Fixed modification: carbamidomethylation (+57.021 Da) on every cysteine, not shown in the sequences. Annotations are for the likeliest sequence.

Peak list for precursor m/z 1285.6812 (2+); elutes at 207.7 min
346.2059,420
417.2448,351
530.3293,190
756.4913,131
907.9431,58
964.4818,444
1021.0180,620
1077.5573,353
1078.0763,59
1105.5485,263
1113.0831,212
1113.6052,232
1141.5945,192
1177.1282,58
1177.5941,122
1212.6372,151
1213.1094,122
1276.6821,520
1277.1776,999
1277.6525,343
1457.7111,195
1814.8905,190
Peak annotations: 346.2059: y(4), 417.2448: y(5) +A, 530.3293: y(6) +L, 756.4913: y(8) +IL, 1457.7111: b(12), 1814.8905: b(15) +LED, 907.9431: b(15)^2, 964.4818: b(16)^2 +I, 1021.0180: b(17)^2 +L, 1077.5573: b(18)^2 +L, 1113.0831: b(19)^2 +A, 1141.5945: b(20)^2 +G, 1177.1282: b(21)^2 +A, 1212.6372: b(22)^2 +A, 1276.6821: precursor-18^2, 1277.1776: precursor-17^2
Proposed sequence: EYYHQLIARPADLEDILLAGAAK, probability 0.90
Modifications: none; Molecular formula: C117H184N30O35; Calculated mass: 2569.3540 Da; Matched intensity: 82%; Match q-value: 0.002; Organism: Pseudomonas putida; Order taken from the database: E1-D12, L13-D15

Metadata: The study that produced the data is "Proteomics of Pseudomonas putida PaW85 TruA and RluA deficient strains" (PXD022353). The sample analysed here came from Pseudomonas putida KT2440. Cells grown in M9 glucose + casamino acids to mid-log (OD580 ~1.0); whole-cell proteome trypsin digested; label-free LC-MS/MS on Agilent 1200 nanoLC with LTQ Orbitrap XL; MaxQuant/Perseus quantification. Sample details: strain: PaW85 (KT2440 isogenic); material: whole cells; genotype: wild type; medium: M9 glucose + casamino acids; time: mid-log phase. Proteins were digested with trypsin. Instrument: LTQ Orbitrap XL.